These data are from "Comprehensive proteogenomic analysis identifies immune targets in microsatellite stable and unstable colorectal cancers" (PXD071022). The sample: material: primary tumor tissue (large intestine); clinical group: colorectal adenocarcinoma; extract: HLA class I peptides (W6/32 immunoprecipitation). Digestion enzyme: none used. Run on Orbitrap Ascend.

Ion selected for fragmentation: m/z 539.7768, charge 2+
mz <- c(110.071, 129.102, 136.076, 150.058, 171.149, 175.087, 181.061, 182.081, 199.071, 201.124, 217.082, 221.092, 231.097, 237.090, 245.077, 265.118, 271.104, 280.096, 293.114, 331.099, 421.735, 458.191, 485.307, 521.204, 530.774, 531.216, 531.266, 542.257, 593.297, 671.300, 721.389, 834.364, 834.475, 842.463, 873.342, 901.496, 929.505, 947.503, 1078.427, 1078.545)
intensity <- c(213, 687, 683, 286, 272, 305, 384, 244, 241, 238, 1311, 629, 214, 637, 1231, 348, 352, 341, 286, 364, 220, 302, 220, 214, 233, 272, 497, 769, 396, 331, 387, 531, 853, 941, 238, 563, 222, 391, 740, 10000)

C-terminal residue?
M, methionine.

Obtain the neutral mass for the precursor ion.
A neutral mass of 1077.539 Da follows from (m/z − 1.00728) × 2.

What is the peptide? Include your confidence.
DELKKEVSM - almost certain

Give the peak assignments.
y1 (150.058), a2 (217.082), y2 (237.090), b2 (245.077), b7++ (421.735), int KKEV (485.307), parent-H2O++ (530.774), parent-NH3++ (531.266), y5 (593.297), y6 (721.389), y7 (834.475), b7 (842.463), parent (1078.545)

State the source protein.
Sodium/potassium-transporting ATPase subunit alpha-1 (ATP1A1, P05023), residues 33 to 41.

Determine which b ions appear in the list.
b2 and b7.

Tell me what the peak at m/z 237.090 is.
It is y2 at m/z 237.090: the last 2 residues (SM), charge 1+.